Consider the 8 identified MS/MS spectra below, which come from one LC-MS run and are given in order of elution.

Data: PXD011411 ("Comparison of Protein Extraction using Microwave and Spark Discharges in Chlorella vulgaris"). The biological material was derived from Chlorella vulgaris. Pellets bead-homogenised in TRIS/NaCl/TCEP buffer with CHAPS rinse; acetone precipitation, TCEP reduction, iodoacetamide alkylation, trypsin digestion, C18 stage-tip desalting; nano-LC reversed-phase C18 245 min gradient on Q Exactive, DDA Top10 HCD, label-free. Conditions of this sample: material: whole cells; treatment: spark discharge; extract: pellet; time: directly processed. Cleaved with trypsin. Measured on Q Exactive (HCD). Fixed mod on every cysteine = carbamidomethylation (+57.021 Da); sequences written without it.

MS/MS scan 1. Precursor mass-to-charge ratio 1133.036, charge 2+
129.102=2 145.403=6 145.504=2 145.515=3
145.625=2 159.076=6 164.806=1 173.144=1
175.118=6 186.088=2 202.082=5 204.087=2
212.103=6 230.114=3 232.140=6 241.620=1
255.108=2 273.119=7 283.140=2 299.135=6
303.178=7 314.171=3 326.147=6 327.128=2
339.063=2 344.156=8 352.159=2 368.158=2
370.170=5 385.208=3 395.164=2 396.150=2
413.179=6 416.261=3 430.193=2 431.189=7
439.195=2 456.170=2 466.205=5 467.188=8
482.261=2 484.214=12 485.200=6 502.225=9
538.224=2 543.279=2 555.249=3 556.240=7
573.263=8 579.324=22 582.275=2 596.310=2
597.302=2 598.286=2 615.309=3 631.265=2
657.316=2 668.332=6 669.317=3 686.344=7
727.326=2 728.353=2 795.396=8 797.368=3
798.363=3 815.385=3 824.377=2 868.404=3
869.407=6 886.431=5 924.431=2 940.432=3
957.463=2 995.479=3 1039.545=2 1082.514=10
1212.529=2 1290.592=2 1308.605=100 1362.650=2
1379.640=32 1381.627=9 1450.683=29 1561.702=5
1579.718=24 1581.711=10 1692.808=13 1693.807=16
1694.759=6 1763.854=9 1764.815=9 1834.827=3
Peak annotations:
159.076,b2
175.118,y1
186.088,internal-AN
202.082,internal-NS
212.103,b3-H2O
230.114,b3
232.140,y2
255.108,internal-SAN-H2O
273.119,internal-SAN
303.178,y3
314.171,internal-ALE
326.147,b4-H2O
327.128,b4-NH3
344.156,b4
385.208,internal-AALE
413.179,b5-H2O
416.261,y4
431.189,b5
484.214,b6-H2O
485.200,b6-NH3
502.225,b6
555.249,b7-H2O
556.240,b7-NH3
573.263,b7
579.324,y5
668.332,b8-H2O
669.317,b8-NH3
686.344,b8
795.396,y7
798.363,b9-NH3
815.385,b9
869.407,b10-NH3
886.431,b10
940.432,b11-NH3
957.463,b11
995.479,y9
1082.514,y10
1290.592,y12-H2O
1308.605,y12
1379.640,y13
1450.683,y14
1561.702,y15-H2O
1579.718,y15
1692.808,y16
1693.807,y16 iso1
1763.854,y17
Top candidate: ASANSAALEAAPESAETDYLAGR, 0.99
Share of listed intensity explained: 76% | Bond coverage: 18 of 22 | Precursor neutral mass: 2264.057 Da

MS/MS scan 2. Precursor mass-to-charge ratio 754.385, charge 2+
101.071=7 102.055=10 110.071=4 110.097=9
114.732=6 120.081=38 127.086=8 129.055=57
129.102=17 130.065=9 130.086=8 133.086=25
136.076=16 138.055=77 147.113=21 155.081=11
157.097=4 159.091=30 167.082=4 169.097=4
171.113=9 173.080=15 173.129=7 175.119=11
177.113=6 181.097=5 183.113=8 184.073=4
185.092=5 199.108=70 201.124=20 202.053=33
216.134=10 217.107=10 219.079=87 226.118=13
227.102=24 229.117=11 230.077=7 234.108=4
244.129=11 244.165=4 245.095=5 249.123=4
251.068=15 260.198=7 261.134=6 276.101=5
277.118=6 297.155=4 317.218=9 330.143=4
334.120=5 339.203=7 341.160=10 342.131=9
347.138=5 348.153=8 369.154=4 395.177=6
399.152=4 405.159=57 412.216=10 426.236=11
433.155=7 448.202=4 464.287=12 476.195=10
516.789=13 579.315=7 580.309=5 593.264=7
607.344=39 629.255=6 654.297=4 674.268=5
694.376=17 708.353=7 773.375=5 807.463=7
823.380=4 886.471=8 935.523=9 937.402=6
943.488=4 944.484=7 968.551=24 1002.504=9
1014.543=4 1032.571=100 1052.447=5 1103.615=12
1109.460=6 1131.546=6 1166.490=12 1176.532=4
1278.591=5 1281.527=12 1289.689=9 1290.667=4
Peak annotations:
129.102,y1-H2O
130.086,y1-NH3
136.076,imm Y
147.113,y1
155.081,b2-CH4SO
159.091,imm W
219.079,b2
226.118,internal-APG
260.198,y2
297.155,internal-APGA
330.143,internal-PSY-H2O
339.203,internal-PGAL
341.160,b3-CH4SO
348.153,internal-PSY
405.159,b3
426.236,internal-PGALS
448.202,a4
476.195,b4
516.789,y10++
607.344,y5
694.376,y6
807.463,y7
935.523,y9
1032.571,y10
1103.615,y11
1289.689,y12
Top candidate: AM(ox)WAPGALSPSYLK, 0.99
Share of listed intensity explained: 40% | Bond coverage: 9 of 13 | Precursor neutral mass: 1506.755 Da

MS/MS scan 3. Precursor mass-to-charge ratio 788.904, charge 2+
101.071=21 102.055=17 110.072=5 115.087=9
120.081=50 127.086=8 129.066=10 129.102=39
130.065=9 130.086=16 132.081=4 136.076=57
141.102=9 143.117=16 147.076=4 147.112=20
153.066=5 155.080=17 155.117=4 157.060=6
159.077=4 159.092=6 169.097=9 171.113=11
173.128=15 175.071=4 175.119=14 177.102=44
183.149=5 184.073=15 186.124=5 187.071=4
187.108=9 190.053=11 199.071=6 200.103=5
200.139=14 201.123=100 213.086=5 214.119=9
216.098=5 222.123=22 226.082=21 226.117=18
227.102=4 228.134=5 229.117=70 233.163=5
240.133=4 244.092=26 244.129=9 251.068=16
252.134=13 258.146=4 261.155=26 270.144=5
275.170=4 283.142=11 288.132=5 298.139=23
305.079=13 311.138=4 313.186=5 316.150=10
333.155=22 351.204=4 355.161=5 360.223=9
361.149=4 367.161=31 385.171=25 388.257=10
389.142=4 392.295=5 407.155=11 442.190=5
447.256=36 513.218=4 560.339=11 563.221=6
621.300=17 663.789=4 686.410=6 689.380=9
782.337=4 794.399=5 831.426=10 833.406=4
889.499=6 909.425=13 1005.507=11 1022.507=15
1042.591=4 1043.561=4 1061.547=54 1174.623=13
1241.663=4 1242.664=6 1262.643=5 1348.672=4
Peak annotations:
102.055,imm E
129.102,y1-H2O
130.086,y1-NH3
147.112,y1
201.123,a2
229.117,b2
240.133,internal-SIG-H2O
244.129,y2-NH3
258.146,internal-SIG
261.155,y2
298.139,b3-H2O
316.150,b3
360.223,y3
385.171,b4-H2O
447.256,y4
560.339,y5
689.380,y6
889.499,y8
1061.547,y10
1174.623,y11
Top candidate: DLSSIGDTVEISVNK, 0.99
Share of listed intensity explained: 38% | Bond coverage: 11 of 14 | Precursor neutral mass: 1575.793 Da

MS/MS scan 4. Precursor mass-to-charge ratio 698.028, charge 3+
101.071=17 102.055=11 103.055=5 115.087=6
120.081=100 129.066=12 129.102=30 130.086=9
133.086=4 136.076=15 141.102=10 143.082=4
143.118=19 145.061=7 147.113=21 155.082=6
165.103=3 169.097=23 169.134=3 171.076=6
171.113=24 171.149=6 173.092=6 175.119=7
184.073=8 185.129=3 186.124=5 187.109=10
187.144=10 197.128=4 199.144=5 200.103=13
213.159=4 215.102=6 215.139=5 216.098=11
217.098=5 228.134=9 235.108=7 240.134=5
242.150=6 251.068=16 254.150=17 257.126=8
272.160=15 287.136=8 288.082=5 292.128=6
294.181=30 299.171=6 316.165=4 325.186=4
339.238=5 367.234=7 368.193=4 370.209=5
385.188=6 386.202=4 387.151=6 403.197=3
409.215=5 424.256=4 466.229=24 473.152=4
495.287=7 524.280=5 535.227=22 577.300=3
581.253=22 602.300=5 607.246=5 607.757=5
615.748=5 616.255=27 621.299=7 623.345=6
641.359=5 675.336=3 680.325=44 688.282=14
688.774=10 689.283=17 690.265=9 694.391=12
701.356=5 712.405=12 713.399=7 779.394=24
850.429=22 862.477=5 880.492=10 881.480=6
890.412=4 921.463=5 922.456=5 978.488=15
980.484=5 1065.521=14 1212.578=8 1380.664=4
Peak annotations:
101.071,imm Q
115.087,internal-AA-CO
120.081,imm F
129.066,internal-GA
129.102,y1-H2O
130.086,y1-NH3
141.102,internal-AP-CO
143.082,internal-AA
143.118,a2
145.061,internal-SG
147.113,y1
155.082,internal-AT-H2O
169.097,internal-AP
171.113,b2
171.149,internal-VV-CO
173.092,internal-AT
187.109,internal-VD-CO
187.144,internal-TI-CO
197.128,internal-TI-H2O
199.144,internal-VV
200.103,internal-AQ
215.102,internal-VD
215.139,internal-TI
216.098,internal-SGA
217.098,internal-FS-H2O
235.108,internal-FS
240.134,internal-APA
242.150,internal-IGA
254.150,b3-H2O
257.126,internal-GAQ
272.160,b3
287.136,internal-SGAA
288.082,internal-DGD
292.128,internal-FSG
294.181,y2
299.171,internal-GAAV
316.165,internal-PAF
367.234,b4-H2O
368.193,internal-AQAP
370.209,internal-IGAQ
387.151,internal-VDGD
403.197,internal-PAFS
424.256,b5-H2O
466.229,y4
495.287,b6-H2O
581.253,y5
623.345,b7-H2O
641.359,b7
680.325,y6
694.391,b8-H2O
712.405,b8
779.394,y7
850.429,y8
862.477,b10-H2O
880.492,b10
921.463,y9
978.488,y10
1065.521,y11
1212.578,y12
Top candidate: VATIGAQAPAFSGAAVVDGDFK, 0.99
Share of listed intensity explained: 71% | Bond coverage: 15 of 21 | Precursor neutral mass: 2091.062 Da

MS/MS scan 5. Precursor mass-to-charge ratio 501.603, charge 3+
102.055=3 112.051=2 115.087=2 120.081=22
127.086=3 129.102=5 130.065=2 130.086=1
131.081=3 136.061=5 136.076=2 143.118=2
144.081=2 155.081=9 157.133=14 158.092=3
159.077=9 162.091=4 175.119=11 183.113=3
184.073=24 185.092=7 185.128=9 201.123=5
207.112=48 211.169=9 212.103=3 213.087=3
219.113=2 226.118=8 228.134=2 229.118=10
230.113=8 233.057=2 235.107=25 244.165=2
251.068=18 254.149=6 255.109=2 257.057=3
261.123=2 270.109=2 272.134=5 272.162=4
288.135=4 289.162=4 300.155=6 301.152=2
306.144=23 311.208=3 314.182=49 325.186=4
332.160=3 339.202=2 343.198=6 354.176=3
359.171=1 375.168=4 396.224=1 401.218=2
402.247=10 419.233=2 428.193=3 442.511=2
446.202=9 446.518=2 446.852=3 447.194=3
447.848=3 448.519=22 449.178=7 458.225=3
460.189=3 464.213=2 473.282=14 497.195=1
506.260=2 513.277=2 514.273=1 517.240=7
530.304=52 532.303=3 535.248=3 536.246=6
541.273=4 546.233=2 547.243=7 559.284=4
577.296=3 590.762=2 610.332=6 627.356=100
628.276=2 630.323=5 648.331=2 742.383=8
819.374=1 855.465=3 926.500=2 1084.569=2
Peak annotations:
120.081,imm F
127.086,internal-PG-CO
131.081,internal-SA-CO
155.081,internal-PG
157.133,internal-AL-CO
158.092,y1-NH3
159.077,internal-SA
175.119,y1
183.113,internal-LS-H2O
185.092,internal-DP-CO
185.128,internal-AL
201.123,internal-LS
207.112,a2
212.103,internal-SAA-H2O
213.087,internal-DP
219.113,internal-FA
226.118,internal-PGA
228.134,internal-LN
229.118,internal-LD
230.113,internal-SAA
235.107,b2
254.149,internal-ALS-H2O
270.109,internal-DPG
272.134,y2-NH3
272.162,internal-ALS
288.135,b3-H2O
289.162,y2
300.155,internal-ALD
306.144,b3
314.182,y6++
339.202,internal-PGAL
343.198,internal-ALSA
401.218,b4-H2O
402.247,y3
419.233,b4
473.282,y4
506.260,b5
513.277,y5-NH3
530.304,y5
559.284,b6-H2O
577.296,b6
610.332,y6-NH3
627.356,y6
630.323,b7-H2O
648.331,b7
742.383,y7
855.465,y8
926.500,y9
1084.569,y11
Top candidate: SFALSAALDPGALNR, 0.99
Share of listed intensity explained: 71% | Bond coverage: 13 of 14 | Precursor neutral mass: 1501.787 Da

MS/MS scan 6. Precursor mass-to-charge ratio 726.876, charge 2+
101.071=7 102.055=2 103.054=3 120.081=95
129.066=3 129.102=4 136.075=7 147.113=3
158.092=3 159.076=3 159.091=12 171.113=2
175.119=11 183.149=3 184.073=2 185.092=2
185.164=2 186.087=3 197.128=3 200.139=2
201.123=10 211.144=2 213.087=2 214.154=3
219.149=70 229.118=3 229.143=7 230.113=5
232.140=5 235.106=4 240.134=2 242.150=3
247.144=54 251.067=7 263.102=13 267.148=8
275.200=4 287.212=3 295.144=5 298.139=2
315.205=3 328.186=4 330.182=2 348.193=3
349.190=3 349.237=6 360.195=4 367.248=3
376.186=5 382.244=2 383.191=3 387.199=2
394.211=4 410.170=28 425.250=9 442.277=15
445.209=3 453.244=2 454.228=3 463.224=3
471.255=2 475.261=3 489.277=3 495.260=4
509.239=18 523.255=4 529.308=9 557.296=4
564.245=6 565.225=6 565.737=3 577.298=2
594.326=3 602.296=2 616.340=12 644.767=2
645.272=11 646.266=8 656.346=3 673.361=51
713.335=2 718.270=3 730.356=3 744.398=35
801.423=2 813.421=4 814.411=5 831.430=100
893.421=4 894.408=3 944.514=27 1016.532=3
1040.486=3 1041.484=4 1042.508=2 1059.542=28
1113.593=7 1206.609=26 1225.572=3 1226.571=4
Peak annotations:
101.071,internal-AG-CO
120.081,imm F
129.066,internal-AG
158.092,y1-NH3
159.076,internal-SA
171.113,internal-LG
175.119,y1
183.149,internal-PL-CO
185.092,internal-SP
201.123,internal-IS
211.144,internal-PL
219.149,a2
229.118,internal-DI
232.140,y2
235.106,internal-FD-CO
247.144,b2
263.102,internal-FD
267.148,internal-FF-CO
295.144,internal-FF
376.186,internal-FDI
394.211,b3
410.170,internal-FFD
425.250,y4-NH3
442.277,y4
509.239,b4
523.255,internal-FFDI
529.308,y5
616.340,y6
673.361,y7
744.398,y8
813.421,y9-H2O
814.411,y9-NH3
831.430,y9
944.514,y10
1042.508,y11-NH3
1059.542,y11
1206.609,y12
Top candidate: VFFDISAGSSPLGR, 0.99
Share of listed intensity explained: 75% | Bond coverage: 11 of 13 | Precursor neutral mass: 1451.737 Da

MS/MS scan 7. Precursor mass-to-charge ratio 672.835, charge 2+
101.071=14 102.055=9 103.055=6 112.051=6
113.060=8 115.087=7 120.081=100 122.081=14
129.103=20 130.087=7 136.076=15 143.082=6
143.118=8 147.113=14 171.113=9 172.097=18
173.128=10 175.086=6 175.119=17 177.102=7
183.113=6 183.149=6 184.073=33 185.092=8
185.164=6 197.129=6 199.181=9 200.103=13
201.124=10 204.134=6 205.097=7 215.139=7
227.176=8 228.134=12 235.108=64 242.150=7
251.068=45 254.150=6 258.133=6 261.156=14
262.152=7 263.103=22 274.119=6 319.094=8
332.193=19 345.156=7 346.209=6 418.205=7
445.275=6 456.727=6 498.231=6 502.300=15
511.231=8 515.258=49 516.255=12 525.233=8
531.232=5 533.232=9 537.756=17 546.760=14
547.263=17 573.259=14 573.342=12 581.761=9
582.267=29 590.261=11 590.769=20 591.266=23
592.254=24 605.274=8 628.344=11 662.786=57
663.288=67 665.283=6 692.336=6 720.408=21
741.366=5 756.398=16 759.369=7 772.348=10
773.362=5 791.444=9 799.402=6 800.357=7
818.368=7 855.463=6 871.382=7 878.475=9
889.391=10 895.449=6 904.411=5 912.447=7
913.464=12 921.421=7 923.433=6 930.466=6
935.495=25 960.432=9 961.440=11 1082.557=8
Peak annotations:
120.081,imm F
129.103,y1-H2O
130.087,y1-NH3
147.113,y1
204.134,y2
235.108,a2
242.150,internal-AGL
261.156,y3
263.103,b2
332.193,y4
445.275,y5
502.300,y6
573.342,y7
720.408,y8
791.444,y9
878.475,y10
935.495,y11
1082.557,y12
Top candidate: DFFGSAFAGLAGGK, 0.99
Share of listed intensity explained: 28% | Bond coverage: 12 of 13 | Precursor neutral mass: 1343.655 Da

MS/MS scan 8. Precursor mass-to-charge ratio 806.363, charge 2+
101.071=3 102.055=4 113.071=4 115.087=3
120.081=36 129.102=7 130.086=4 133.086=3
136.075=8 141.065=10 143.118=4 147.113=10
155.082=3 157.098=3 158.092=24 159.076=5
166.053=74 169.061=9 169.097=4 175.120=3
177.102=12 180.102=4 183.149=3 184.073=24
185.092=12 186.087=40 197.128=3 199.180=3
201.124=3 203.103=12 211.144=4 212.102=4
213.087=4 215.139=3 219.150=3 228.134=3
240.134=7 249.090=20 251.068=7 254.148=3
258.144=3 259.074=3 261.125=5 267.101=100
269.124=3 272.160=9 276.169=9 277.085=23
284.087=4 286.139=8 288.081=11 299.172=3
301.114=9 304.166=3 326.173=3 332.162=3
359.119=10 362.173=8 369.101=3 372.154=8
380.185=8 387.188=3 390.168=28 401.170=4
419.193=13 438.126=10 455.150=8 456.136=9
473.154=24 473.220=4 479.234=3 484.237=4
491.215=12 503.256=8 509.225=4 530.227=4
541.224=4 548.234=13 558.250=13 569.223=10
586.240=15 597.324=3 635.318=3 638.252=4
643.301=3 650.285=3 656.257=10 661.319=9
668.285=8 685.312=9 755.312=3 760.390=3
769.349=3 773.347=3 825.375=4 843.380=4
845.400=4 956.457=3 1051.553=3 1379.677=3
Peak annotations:
102.055,imm E
141.065,internal-SA-H2O
158.092,a2
159.076,internal-SA
166.053,y1
169.061,b2-NH3
186.087,b2
197.128,internal-LT-H2O
203.103,y2-CH4SO
215.139,internal-LT
240.134,internal-VSA-H2O
249.090,y2-H2O
254.148,internal-SAI-H2O
258.144,internal-VSA
259.074,internal-M(ox)E-H2O
261.125,internal-IM(ox)
267.101,y2
272.160,internal-SAI
277.085,internal-M(ox)E
284.087,b3-NH3
286.139,internal-GDI
288.081,internal-DGD
301.114,b3
332.162,internal-AIM(ox)
359.119,internal-ADGD
362.173,y3-H2O
372.154,internal-IM(ox)E-H2O
380.185,y3
390.168,internal-IM(ox)E
419.193,internal-SAIM(ox)
455.150,b5-H2O
456.136,b5-NH3
473.154,b5
491.215,y4-H2O
509.225,y4
558.250,a6
569.223,b6-NH3
586.240,b6
638.252,y5-H2O
656.257,y5
668.285,b7-NH3
685.312,b7
755.312,b8-NH3
769.349,y6
825.375,b9-H2O
843.380,b9
956.457,b10
Top candidate: NADGDIVSAIM(ox)ELTM(ox), 0.99
Share of listed intensity explained: 67% | Bond coverage: 11 of 14 | Precursor neutral mass: 1610.711 Da